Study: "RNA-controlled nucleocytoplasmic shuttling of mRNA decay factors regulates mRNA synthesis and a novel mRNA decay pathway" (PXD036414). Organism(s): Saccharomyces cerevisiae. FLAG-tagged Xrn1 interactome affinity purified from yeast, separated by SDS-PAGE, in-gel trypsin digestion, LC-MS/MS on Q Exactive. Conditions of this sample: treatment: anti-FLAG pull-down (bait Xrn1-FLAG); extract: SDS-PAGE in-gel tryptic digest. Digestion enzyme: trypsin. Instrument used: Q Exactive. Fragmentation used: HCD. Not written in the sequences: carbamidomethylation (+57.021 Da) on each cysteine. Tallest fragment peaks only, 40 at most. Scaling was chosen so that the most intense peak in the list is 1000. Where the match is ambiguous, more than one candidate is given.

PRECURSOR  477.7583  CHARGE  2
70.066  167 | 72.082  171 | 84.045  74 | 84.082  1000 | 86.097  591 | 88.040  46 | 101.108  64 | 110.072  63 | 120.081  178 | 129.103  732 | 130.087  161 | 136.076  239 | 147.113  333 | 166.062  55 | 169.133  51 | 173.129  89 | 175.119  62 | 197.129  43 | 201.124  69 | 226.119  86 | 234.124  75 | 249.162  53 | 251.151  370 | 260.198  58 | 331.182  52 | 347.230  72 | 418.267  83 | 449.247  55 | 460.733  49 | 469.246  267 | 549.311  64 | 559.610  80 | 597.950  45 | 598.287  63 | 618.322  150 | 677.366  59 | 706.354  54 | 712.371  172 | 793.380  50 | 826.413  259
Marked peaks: 147.113 [y1 +K], 260.198 [y2 +L], 347.230 [y3 +S], 418.267 [y4 +A], 549.311 [y5 +M], 712.371 [y6 +Y], 826.413 [y7 +N], 129.103 [y1-H2O], 130.087 [y1-NH3], 201.124 [y4-NH3^2+], 226.119 [b2-NH3], 101.108 [a1], 469.246 [p-NH3^2+], 84.082 [Imm-K-NH3], 86.097 [Imm-L/I], 136.076 [Imm-Y]
Peptide call: KNYMASLK, probability 0.99
Theoretical neutral mass: 953.5004 Da
Error: +1.7 ppm
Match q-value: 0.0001
Observed mass: 953.502 Da
Order not fixed by the main ion series: none